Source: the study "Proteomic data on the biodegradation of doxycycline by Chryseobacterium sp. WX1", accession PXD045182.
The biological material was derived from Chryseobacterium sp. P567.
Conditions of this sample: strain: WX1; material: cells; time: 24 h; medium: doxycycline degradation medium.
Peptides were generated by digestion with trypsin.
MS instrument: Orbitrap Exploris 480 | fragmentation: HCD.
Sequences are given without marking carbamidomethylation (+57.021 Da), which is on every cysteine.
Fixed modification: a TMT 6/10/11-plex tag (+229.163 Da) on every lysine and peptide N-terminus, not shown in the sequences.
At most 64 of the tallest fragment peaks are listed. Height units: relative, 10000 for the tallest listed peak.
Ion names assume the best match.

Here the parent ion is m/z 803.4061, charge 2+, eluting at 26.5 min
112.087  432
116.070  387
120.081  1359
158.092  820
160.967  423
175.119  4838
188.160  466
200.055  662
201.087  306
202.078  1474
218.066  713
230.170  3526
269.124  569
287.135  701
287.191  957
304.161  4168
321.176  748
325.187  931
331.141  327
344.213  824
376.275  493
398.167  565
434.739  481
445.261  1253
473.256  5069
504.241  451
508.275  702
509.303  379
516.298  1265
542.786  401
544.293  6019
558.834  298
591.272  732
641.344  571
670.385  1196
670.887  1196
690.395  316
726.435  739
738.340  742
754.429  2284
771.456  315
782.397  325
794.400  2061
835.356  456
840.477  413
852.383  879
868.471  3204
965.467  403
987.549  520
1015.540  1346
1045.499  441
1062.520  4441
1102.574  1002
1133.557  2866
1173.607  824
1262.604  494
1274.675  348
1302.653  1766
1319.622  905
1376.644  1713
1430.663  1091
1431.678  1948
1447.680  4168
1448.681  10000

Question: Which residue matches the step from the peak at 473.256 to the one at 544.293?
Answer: A difference of 71.037 is observed; it matches alanine (A), residue mass 71.037.

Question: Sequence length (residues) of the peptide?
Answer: 13 amino acid residues.

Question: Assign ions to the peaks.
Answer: {"175.119": "y(1)", "304.161": "y(2)", "504.241": "y(4)", "591.272": "y(5)", "738.340": "y(6)", "852.383": "y(7)", "965.467": "y(8)", "1062.520": "y(9)", "1133.557": "y(10)", "1262.604": "y(11)", "1319.622": "y(12)", "287.191": "b(1)", "344.213": "b(2)", "473.256": "b(3)", "544.293": "b(4)", "641.344": "b(5)", "754.429": "b(6)", "868.471": "b(7)", "1015.540": "b(8)", "1102.574": "b(9)", "1173.607": "b(10)", "1302.653": "b(11)", "158.092": "y(1)-NH3", "287.135": "y(2)-NH3", "835.356": "y(7)-NH3", "1045.499": "y(9)-NH3", "445.261": "a(3)", "516.298": "a(4)", "726.435": "a(6)", "840.477": "a(7)", "987.549": "a(8)", "794.400": "precursor-H2O²⁺", "201.087": "int EA", "325.187": "int PLN", "112.087": "immonium R-NH3", "120.081": "immonium F", "230.170": "whole tag"}

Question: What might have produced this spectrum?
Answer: {"GGEAPLNFSAEER": 0.99}

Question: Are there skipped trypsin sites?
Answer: None present.

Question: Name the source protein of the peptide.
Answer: Large ribosomal subunit protein bL25 (rplY, A0A1Z3W7D0, Chryseobacterium indologenes), residues 34 to 46.

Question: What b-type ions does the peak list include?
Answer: b1, b2, b3, b4, b5, b6, b7, b8, b9, b10 and b11.

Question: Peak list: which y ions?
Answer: y1, y2, y4, y5, y6, y7, y8, y9, y10, y11 and y12.